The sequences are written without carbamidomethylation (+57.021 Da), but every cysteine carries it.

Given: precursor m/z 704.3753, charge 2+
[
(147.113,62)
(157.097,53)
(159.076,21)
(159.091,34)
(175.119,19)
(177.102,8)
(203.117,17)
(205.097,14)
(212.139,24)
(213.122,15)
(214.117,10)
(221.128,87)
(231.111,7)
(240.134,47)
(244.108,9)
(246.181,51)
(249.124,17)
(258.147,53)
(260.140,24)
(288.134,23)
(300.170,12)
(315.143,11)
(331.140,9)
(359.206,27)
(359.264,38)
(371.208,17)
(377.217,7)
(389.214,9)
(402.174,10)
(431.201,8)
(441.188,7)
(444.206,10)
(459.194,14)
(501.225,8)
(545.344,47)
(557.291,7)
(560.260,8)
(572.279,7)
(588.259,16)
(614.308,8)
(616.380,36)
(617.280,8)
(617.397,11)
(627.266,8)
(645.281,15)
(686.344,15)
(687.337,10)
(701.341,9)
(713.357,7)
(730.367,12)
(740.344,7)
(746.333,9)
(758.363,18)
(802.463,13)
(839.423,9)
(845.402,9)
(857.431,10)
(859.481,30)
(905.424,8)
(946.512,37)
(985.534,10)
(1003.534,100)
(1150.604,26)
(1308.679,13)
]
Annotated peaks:
147.113 y1
157.097 b2
159.076 internal GT
159.091 W immonium
177.102 internal FG-28
205.097 internal FG
221.128 internal TF-28
231.111 internal TF-18
240.134 b3-18
244.108 internal GW
246.181 y2
249.124 internal TF
258.147 b3
300.170 internal WL
315.143 internal GWA
331.140 internal SGW
359.264 y3
371.208 internal AWL
402.174 internal SGWA
444.206 internal WAW
501.225 internal GWAW
545.344 y4
557.291 internal WAWL
616.380 y5
802.463 y6
845.402 b9-18
859.481 y7
946.512 y8
985.534 y9-18
1003.534 y9
1150.604 y10
1308.679 y12
Hits:
  VGTFGSGWAWLVK [0.99]
Formula: C69H98N16O16 | Calculated monoisotopic mass: 1406.7347 Da | Mass error: +1.0 ppm | Share of listed intensity explained: 69% | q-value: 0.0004 | Protein match: Superoxide dismutase (sodB, Q1LR01) | Position in protein: 116-128 | Peptide ends: one end was not made by the enzyme

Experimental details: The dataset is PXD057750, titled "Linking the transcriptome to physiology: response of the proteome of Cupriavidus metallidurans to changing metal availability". The sample was taken from Cupriavidus metallidurans CH34. Sample details: medium: Tris-buffered mineral salt medium with sodium gluconate. The sample was digested using trypsin. Instrument: Orbitrap Exploris 480, HCD.